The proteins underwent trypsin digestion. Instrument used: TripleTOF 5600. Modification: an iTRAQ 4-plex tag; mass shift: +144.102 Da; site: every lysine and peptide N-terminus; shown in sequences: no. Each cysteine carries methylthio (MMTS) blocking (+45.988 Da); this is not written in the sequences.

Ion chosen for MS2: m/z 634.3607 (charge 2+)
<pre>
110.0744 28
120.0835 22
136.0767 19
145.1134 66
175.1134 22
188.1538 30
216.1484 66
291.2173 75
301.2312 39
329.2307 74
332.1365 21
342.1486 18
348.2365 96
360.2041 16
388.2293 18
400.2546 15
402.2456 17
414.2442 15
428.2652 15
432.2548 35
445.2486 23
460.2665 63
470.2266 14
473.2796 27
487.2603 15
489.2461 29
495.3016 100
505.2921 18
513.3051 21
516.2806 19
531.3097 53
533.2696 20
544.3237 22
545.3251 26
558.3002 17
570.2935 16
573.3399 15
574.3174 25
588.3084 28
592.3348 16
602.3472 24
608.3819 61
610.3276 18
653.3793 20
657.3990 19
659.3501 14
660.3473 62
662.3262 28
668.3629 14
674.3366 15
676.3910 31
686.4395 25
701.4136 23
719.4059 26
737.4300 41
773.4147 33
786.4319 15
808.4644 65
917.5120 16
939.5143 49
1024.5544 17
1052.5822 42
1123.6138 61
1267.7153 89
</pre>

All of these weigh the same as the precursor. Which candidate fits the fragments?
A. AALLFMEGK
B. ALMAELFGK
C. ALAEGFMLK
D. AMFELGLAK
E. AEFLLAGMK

(B)
Ion matches (b and y): 4 for A, 13 for B, 5 for C, 3 for D and 3 for E.

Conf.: very strong, 99%
Assignments:
120.0835	Imm-F
188.1538	a(1)
216.1484	b(1)
291.2173	y(1)
301.2312	a(2)
329.2307	b(2)
348.2365	y(2)
460.2665	b(3)
495.3016	y(3)
513.3051	b(4)-H2O
531.3097	b(4)
608.3819	y(4)
660.3473	b(5)
737.4300	y(5)
808.4644	y(6)
939.5143	y(7)
1052.5822	y(8)